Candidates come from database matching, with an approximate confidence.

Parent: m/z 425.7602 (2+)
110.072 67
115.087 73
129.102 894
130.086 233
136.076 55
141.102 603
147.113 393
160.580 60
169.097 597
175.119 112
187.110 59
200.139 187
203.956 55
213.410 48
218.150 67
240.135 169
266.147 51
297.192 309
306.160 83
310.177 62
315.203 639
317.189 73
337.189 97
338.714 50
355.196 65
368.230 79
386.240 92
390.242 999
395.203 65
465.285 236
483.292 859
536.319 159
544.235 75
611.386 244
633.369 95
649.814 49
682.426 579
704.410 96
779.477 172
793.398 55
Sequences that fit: {"APAKPAPAK": "99%"}
Modified residues: none
Monoisotopic mass: 849.5072 Da
Error: -1.6 ppm
Intensity explained: 88%
Backbone bonds with an ion: 8 of 8
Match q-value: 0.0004
Precursor neutral mass: 849.506 Da
Stretches of unproven order: none
Assigned peaks:
110.072 67 none
115.087 73 none
129.102 894 y1-H2O
130.086 233 y1-NH3
136.076 55 none
141.102 603 a2
147.113 393 y1
160.580 60 none
169.097 597 b2
175.119 112 none
187.110 59 none
200.139 187 y2-H2O
203.956 55 none
213.410 48 none
218.150 67 y2
240.135 169 b3
266.147 51 none
297.192 309 y3-H2O
306.160 83 none
310.177 62 none
315.203 639 y3
317.189 73 b7++
337.189 97 int PAPA
338.714 50 none
355.196 65 none
368.230 79 b4
386.240 92 y4
390.242 999 y8++
395.203 65 none
465.285 236 b5
483.292 859 y5
536.319 159 b6
544.235 75 none
611.386 244 y6
633.369 95 b7
649.814 49 none
682.426 579 y7
704.410 96 b8
779.477 172 y8
793.398 55 none

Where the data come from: The digestion used trypsin. Mass spectrometer: Q Exactive. Fragmentation method: HCD.